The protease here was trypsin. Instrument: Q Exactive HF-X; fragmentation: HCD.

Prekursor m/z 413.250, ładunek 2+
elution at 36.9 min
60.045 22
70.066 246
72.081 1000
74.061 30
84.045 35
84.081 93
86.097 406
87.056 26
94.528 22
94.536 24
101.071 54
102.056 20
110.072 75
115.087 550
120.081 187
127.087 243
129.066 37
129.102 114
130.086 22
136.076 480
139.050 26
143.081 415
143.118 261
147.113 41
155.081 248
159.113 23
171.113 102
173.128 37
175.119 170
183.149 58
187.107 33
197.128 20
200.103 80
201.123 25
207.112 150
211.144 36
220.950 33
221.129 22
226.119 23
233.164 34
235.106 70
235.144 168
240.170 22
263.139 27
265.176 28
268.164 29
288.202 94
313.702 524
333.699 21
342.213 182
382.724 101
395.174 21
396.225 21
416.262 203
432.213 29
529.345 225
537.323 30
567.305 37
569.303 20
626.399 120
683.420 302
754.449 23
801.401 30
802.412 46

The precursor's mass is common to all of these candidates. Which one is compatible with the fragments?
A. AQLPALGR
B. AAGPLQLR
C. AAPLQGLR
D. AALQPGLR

B = AAGPLQLR. Matched b and y ions stand at 6 for A, 12 for B, 6 for C and 6 for D.

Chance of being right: 99%
Ions assigned:
| m/z | ion |
|---|---|
| 175.119 | y(1) |
| 288.202 | y(2) |
| 416.262 | y(3) |
| 529.345 | y(4) |
| 265.176 | y(4)²⁺ |
| 626.399 | y(5) |
| 313.702 | y(5)²⁺ |
| 683.420 | y(6) |
| 342.213 | y(6)²⁺ |
| 754.449 | y(7) |
| 143.081 | b(2) |
| 200.103 | b(3) |
| 333.699 | y(6)-NH3²⁺ |
| 115.087 | a(2) |
| 127.087 | internal GP-CO |
| 129.066 | internal AG |
| 155.081 | internal GP |
| 183.149 | internal PL-CO |
| 211.144 | internal PL |
| 226.119 | internal AGP |
| 268.164 | internal GPL |
| 396.225 | internal GPLQ |
| 70.066 | immonium P |
| 84.045 | immonium Q-NH3 |
| 86.097 | immonium L/I |
| 101.071 | immonium Q |